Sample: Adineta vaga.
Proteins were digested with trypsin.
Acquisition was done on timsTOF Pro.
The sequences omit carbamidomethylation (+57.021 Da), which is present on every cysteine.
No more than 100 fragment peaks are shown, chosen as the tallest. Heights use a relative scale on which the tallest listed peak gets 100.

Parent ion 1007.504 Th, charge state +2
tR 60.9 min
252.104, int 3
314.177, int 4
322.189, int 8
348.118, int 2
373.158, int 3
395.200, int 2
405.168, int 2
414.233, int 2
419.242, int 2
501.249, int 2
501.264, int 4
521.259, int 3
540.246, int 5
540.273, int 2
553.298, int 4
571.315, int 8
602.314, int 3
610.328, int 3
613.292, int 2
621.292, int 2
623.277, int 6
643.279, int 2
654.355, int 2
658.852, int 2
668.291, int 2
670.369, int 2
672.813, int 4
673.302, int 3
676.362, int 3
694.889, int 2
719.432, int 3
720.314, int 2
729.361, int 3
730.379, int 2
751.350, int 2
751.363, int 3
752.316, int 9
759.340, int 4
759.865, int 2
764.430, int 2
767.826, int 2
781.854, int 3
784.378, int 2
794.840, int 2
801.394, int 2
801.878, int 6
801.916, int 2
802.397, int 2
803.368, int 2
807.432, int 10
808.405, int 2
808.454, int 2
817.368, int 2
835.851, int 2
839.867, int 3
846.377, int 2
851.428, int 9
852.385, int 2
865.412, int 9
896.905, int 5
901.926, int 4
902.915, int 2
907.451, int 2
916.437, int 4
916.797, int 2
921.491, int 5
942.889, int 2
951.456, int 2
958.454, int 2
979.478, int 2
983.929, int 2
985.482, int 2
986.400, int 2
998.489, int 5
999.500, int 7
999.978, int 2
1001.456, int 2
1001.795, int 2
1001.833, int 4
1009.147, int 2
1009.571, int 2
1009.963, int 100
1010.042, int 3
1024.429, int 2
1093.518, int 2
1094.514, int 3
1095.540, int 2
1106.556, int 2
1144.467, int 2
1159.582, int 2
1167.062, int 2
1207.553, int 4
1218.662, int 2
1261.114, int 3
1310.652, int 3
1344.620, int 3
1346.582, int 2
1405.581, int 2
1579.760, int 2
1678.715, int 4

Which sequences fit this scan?
IAEVTGVHNLDIEADDFR
Certainty: confident, 99%

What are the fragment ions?
314.177 is b3, 322.189 is y2, 553.298 is b6-18, 571.315 is b6, 623.277 is y5, 670.369 is b7, 672.813 is y11(2+), 752.316 is y6, 801.394 is y14(2+), 807.432 is b8, 865.412 is y7, 921.491 is b9, 998.489 is parent-18(2+), 1093.518 is y9, 1094.514 is y9 13C, 1207.553 is y10, 1344.620 is y11